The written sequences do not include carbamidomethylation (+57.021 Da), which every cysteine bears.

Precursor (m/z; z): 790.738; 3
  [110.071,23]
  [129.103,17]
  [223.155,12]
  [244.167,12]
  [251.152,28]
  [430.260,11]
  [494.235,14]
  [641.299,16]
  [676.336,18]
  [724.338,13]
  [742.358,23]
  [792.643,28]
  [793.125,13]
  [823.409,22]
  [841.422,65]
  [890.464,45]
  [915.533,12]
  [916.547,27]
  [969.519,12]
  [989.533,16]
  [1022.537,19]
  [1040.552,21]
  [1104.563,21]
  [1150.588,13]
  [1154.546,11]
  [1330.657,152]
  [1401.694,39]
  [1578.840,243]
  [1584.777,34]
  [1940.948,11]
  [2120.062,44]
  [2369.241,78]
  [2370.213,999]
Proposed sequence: HLNEFTVKAPEDVTLMDVSPK
Estimated confidence: 0.99
Chemical formula: C105H168N26O34S; Cleavages seen: 13 of 20; Protein match: DNA-directed RNA polymerase subunit beta (rpoB, Q3K5Y1); Species: Pseudomonas fluorescens; Precursor neutral mass: 2369.192 Da
Interpreted peaks: 2370.21 is prec, 1330.66 is y12, 841.42 is b7, 890.46 is y8, 2120.06 is y19, 1401.69 is y13, 251.15 is b2, 110.07 is Imm-H, 742.36 is b6, 823.41 is b7-H2O, 1104.56 is y10, 1040.55 is b9, 1022.54 is b9-H2O, 676.34 is y6, 129.10 is y1-H2O, 989.53 is y9, 641.30 is b5, 494.24 is b4, 724.34 is b6-H2O, 969.52 is b8, 244.17 is y2, 223.16 is a2, 1940.95 is b17

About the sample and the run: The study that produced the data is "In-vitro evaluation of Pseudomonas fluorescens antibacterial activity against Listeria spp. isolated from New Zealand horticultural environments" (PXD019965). The sample was prepared from Pseudomonas fluorescens. Sample conditions: material: cells; medium: BHI broth; time: 24 h growth; extract: whole-cell lysate, tryptic digest. The digest was prepared with trypsin. The experiment used TripleTOF 6600 as its mass spectrometer.